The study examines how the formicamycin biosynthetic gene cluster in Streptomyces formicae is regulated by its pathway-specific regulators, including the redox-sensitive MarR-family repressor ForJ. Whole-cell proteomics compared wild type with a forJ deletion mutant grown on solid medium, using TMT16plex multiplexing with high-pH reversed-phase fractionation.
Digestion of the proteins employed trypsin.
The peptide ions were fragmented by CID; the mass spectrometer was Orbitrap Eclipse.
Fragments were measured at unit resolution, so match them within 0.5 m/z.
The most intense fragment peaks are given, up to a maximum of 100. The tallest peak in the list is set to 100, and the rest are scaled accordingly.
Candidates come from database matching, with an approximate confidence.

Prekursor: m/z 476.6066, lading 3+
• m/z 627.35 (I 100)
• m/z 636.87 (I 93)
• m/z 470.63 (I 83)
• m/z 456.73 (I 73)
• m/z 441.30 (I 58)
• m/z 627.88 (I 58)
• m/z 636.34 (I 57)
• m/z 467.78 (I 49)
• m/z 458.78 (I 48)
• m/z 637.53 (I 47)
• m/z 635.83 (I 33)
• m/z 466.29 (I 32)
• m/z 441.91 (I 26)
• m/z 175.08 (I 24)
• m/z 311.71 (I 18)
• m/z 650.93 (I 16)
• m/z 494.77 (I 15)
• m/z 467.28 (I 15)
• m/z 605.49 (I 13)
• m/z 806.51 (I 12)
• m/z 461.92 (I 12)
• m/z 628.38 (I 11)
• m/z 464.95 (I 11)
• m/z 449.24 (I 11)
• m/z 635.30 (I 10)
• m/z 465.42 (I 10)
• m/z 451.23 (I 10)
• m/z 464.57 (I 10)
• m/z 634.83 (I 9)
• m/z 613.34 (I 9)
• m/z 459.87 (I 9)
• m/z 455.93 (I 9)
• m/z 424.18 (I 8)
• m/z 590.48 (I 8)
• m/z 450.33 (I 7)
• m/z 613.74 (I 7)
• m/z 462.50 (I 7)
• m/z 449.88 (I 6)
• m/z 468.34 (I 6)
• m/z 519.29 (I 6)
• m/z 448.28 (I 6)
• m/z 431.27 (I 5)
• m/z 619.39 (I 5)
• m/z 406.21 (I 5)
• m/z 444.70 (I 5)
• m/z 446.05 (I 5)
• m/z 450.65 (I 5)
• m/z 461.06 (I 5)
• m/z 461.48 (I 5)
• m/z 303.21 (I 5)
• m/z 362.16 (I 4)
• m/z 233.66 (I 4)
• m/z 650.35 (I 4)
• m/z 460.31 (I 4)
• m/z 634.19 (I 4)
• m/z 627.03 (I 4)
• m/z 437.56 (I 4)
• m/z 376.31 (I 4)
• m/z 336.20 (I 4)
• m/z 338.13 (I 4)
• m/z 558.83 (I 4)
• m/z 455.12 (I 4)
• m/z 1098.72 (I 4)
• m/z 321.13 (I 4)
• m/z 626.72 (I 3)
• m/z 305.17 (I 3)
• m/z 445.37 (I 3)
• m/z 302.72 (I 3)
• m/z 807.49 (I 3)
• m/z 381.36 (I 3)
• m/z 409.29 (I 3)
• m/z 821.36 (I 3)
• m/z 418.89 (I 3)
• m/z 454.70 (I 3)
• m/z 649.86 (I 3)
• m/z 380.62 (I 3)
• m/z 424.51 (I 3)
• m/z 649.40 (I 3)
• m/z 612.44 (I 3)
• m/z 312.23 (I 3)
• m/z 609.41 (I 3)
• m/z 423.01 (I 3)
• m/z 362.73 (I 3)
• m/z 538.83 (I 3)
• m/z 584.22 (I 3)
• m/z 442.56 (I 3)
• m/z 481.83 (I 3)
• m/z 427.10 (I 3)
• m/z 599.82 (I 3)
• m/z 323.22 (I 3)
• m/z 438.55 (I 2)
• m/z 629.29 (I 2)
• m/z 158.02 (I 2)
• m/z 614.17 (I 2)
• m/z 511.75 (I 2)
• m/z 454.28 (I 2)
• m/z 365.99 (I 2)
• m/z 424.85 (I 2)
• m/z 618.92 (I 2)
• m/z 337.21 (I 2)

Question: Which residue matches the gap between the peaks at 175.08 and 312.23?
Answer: Between the peaks lies a gap of 137.15, matching histidine (H), for which the residue mass is 137.06.

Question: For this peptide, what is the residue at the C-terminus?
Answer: R = arginine.

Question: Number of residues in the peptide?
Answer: Peptide length = 10 residues.

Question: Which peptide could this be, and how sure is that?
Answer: [TMTpro]-TIASERPGHR, 99%

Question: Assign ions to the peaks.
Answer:
175.08  y1
311.71  y5^2
312.23  y2
376.31  y6^2
406.21  b1
449.24  y4-17
466.29  y4
470.63  p-18^3
519.29  b2
590.48  b3
627.35  b9^2
806.51  b5
807.49  b5 isotope

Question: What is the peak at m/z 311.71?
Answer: m/z: 311.71 | Ion: y5^2 | Description: the last 5 residues (RPGHR), charge 2+

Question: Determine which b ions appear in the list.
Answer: b1, b2, b3, b5 and b9.

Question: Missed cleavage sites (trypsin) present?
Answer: No missed sites.